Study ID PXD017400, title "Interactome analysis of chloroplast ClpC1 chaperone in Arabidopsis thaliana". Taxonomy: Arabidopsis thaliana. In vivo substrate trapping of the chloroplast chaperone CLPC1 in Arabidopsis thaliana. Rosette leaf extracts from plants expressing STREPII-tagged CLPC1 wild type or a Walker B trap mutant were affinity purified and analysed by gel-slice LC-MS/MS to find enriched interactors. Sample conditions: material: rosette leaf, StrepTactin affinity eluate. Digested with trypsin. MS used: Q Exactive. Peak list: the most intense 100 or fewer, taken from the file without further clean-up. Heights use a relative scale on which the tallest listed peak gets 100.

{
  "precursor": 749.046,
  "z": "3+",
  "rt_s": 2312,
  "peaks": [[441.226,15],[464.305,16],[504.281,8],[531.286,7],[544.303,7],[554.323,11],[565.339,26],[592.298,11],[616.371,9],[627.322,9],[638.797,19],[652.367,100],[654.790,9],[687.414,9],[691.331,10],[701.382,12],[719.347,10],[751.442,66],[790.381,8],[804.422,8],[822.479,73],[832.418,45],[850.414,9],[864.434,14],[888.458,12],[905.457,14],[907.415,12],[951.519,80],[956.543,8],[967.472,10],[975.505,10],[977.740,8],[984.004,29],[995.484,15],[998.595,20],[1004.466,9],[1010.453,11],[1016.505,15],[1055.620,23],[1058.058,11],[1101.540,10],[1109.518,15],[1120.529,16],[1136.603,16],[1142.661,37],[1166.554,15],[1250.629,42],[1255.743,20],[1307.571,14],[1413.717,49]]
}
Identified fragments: y5+ (565.339) | y6+ +S (652.367) | y7+ +V (751.442) | y8+ +A (822.479) | y9+ +E (951.519) | y11+ +GQ (1136.603) | y12+ +N (1250.629) | y13+ +Y (1413.717) | y18++ (984.004) | b6+ (719.347) | b7+ +L (832.418) | b8+ +Y (995.484) | b9+ +N (1109.518) | b10+ +G (1166.554) | y10-H2O++ (531.286) | y18-NH3++ (975.505) | b11-H2O++ (638.797) | a7+ (804.422) | internal GFVH (441.226)
Possible peptides: {"MFGFVHLYNGQEAVSTGFIK": 0.99}
Modifications: none; Elemental formula: C105H153N25O28S; Backbone bonds with an ion: 11 of 19; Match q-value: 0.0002; Neutral mass: 2244.116 Da; Order not fixed by the main ion series: M1-F2, G3-H6, T16-K20